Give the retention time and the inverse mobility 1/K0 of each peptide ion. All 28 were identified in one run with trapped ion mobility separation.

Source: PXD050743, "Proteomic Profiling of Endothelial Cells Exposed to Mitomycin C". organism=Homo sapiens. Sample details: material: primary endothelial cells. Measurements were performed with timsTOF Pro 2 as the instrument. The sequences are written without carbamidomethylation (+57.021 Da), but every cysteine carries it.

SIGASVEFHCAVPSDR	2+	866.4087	24.7	1.138
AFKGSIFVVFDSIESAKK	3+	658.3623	52.9	0.966
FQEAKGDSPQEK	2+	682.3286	6.4	0.980
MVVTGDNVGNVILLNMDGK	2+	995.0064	53.4	1.180
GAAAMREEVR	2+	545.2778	7.8	0.905
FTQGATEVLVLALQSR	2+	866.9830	56.1	1.221
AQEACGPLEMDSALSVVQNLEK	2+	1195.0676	58.0	1.302
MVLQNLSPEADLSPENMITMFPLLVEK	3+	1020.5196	63.9	1.075
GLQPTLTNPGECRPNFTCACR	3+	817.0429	28.5	0.961
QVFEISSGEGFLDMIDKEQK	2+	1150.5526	55.0	1.318
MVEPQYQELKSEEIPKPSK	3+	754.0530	24.5	0.987
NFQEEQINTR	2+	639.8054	13.3	0.942
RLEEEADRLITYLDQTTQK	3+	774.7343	48.5	0.957
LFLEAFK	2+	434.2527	42.3	0.766
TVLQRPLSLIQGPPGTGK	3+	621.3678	39.3	0.856
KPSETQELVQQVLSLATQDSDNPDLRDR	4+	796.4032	58.4	0.992
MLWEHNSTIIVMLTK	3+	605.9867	52.8	0.837
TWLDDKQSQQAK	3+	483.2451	12.2	0.812
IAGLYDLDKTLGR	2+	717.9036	38.7	1.054
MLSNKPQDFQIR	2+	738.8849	21.3	1.038
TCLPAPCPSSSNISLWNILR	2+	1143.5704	60.0	1.254
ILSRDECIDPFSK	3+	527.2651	29.0	0.802
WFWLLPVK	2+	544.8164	61.9	0.875
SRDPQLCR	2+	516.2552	6.9	0.863
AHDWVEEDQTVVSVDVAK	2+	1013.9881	32.9	1.187
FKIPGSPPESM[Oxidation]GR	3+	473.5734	20.3	0.751
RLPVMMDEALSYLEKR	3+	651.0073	53.9	0.958
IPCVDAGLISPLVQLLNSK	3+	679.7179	63.1	0.990